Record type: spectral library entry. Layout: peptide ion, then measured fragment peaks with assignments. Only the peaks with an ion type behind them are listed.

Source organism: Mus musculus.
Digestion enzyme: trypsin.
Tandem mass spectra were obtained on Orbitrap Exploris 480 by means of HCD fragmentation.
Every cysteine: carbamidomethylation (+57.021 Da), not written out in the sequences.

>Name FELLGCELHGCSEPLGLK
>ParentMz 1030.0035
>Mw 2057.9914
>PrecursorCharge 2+
m/e,intensity,label
110.071,17,imm(H)
120.081,21,imm(F)
129.102,32,y1-H2O+
130.086,14,y1-NH3+
147.113,33,y1+
199.180,13,internal-LL-CO
227.176,12,internal-LL
249.123,24,a2+
260.197,14,y2+
268.165,15,internal-PLG
277.118,100,b2+
317.218,33,y3+
390.202,54,b3+
503.283,11,b4+
527.355,76,y5+
743.422,9,y7+
778.860,19,y14++
835.400,16,y15++
891.948,12,y16++
903.458,10,y8+
960.480,58,y9+
1021.478,15,precursor-NH3++
1097.544,46,y10+
1099.528,20,b9+
1210.624,16,y11+
1339.669,13,y12+
1532.661,17,b13+
1556.723,29,y14+
ID confidence: 99%

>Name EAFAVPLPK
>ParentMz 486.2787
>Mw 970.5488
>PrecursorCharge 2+
m/e,intensity,label
120.081,100,imm(F)
129.102,52,y1-H2O+
130.086,17,y1-NH3+
147.113,35,y1+
173.092,20,a2+
183.077,12,b2-H2O+
201.087,13,b2+
244.165,77,y2+
330.144,18,b3-H2O+
454.301,36,y4+
624.412,15,y6+
ID confidence: 99%